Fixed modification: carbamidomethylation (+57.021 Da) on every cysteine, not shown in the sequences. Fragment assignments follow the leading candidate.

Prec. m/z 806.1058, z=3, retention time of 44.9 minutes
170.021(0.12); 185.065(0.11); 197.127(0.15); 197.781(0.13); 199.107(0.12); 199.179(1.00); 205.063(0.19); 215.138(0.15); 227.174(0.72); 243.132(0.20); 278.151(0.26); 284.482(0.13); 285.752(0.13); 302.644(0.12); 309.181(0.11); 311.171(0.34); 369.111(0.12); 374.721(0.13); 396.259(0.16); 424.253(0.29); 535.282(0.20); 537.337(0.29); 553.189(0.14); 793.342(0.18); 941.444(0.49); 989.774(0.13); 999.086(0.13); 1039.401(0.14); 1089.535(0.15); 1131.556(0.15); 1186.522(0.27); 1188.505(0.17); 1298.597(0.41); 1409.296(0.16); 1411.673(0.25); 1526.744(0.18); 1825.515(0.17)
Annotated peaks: 278.151 y2 +MK, 941.444 y8, 1298.597 y11 +LDE, 1411.673 y12 +I, 227.174 b2 +LL, 199.179 a2, 311.171 int PVN, 424.253 int PVNL, 537.337 int PVNLL
Ranked matches:
#1 LLLEPVNLLILDEPSNHLDMK [fairly confident]
Modified residues: none; Share of listed intensity explained: 49%; Bond coverage: 5 of 20; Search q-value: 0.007; Source protein: Probable ATP-binding protein YbiT (Fjoh_0106, A5FNS7); Neutral mass: 2415.296 Da

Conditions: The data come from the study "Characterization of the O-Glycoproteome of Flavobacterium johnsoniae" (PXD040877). Source species: Flavobacterium johnsoniae UW101. Conditions of this sample: strain: UW101; material: soluble fraction; extract: SDS-PAGE gel bands, trypsin digest. The digestion used trypsin. What were the spectra measured on? Orbitrap Fusion Lumos.